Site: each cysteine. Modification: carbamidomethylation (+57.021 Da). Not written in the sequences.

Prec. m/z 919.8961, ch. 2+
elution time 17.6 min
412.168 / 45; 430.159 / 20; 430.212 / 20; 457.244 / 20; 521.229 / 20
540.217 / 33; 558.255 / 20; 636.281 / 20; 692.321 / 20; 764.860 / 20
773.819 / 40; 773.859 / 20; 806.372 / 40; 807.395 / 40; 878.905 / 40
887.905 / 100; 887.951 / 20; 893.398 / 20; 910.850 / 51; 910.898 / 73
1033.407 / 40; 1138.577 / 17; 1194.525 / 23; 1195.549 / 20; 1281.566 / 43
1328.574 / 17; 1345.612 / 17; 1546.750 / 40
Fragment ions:
- y5, 636.281
- y7 +AV, 806.372
- y10 +CLD, 1194.525
- y11 +S, 1281.566
- b8, 1033.407
- y12-CH4SO, 1345.612
- b3-H2O, 412.168
- b4-H2O, 540.217
- precursor-H2O^2, 910.898
Likeliest peptide: EYHQSCLDAVDQAM[Oxidation]R, 0.90
Modifications: oxidation on M14 | Formula: C74H115N23O28S2 | Calculated monoisotopic mass: 1837.7723 Da | Mass error: +2.9 ppm | Intensity explained: 37% | Bond coverage: 4 of 14 | Source protein: BAR domain-containing protein (X801_06597, A0A1S8WT84) | Protein's organism: Opisthorchis viverrini | Measured neutral mass: 1837.778 Da | Residues whose order the peaks leave open: E1-Q4, C6-D8, A9-V10, D11-R15

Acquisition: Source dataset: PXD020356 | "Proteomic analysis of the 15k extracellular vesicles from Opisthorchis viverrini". The sample material stems from Opisthorchis viverrini. Conditions of this sample: material: extracellular vesicles pelleting at 15,000 g (microvesicles); extract: EV cargo (luminal) proteins. Protease used: trypsin. These spectra were measured on TripleTOF 6600.